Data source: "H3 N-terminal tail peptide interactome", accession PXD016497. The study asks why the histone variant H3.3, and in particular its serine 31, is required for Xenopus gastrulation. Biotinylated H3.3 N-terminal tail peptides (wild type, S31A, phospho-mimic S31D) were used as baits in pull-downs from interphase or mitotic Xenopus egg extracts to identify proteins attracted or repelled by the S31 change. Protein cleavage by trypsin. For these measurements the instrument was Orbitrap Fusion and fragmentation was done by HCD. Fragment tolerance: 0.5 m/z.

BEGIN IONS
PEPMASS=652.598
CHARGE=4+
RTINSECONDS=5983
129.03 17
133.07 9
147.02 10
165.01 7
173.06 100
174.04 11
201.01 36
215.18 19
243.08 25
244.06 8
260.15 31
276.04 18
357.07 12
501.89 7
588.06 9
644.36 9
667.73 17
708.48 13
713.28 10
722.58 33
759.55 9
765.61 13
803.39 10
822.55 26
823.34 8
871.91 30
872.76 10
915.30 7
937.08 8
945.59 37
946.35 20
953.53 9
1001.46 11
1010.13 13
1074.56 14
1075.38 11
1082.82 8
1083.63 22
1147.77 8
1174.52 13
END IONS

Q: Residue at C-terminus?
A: It is lysine (K).

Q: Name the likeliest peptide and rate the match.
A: TVLEFQFVLDKLGDEEVRNDLK
Reliability: very strong, 99%

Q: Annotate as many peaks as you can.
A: {"147.02": "y(1)", "260.15": "y(2)", "501.89": "y(8)++", "644.36": "y(11)++", "822.55": "y(14)++", "871.91": "y(15)++", "945.59": "y(16)++", "1082.82": "y(18)++", "722.58": "y(18)+++", "1147.77": "y(19)++", "201.01": "b(2)", "129.03": "y(1)-H2O", "243.08": "y(2)-NH3", "357.07": "y(3)-H2O", "173.06": "a(2)", "708.48": "y(12)++ or b(12)-H2O++", "765.61": "y(19)+++ or y(13)++", "803.39": "b(14)++ or y(20)+++", "1174.52": "y(10) or b(20)++"}

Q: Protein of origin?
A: Cell cycle associated protein 1 S homeolog isoform X1 (caprin1.S, A0A8J0V3B9), residues 120 to 141 (not unique: other genes encoding it, 4).

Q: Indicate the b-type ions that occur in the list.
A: b2.